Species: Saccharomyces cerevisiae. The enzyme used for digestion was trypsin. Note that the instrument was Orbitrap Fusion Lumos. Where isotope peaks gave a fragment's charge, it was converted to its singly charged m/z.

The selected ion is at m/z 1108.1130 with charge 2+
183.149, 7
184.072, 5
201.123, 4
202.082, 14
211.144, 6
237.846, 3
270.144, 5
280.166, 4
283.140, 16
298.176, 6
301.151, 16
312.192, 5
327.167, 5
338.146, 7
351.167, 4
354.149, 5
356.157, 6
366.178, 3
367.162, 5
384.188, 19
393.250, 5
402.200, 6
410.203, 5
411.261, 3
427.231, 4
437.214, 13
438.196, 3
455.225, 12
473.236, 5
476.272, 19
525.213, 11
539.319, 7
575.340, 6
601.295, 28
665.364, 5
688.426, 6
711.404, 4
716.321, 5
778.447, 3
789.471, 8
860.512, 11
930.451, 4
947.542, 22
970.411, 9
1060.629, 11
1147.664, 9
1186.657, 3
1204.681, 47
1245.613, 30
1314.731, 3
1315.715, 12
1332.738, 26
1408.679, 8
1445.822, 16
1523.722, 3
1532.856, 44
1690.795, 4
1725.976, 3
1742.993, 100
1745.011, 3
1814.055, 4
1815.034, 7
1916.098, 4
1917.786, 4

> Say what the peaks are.
* 476.272 = y4
* 575.340 = y5
* 688.426 = y6
* 789.471 = y7
* 860.512 = y8
* 947.542 = y9
* 1060.629 = y10
* 1147.664 = y11
* 1204.681 = y12
* 1332.738 = y13
* 1445.822 = y14
* 1532.856 = y15
* 1742.993 = y17
* 202.082 = b2
* 301.151 = b3
* 402.200 = b4
* 473.236 = b5
* 1314.731 = y13-H2O
* 1315.715 = y13-NH3
* 1725.976 = y17-NH3
* 184.072 = b2-H2O
* 283.140 = b3-H2O
* 384.188 = b4-H2O
* 455.225 = b5-H2O
* 665.364 = b7-H2O
* 183.149 = PI-CO internal
* 201.123 = VT internal
* 211.144 = PI internal
* 270.144 = TAP internal
* 280.166 = PIS-H2O internal
* 298.176 = PIS internal
* 411.261 = PISL internal
* 539.319 = PISLQ internal

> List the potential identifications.
NSVTAPISLQGSISATLVSLEK - 0.99

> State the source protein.
Protein transport protein BOS1 (BOS1, P25385), residues 25 to 46.

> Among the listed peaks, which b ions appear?
b2, b3, b4 and b5.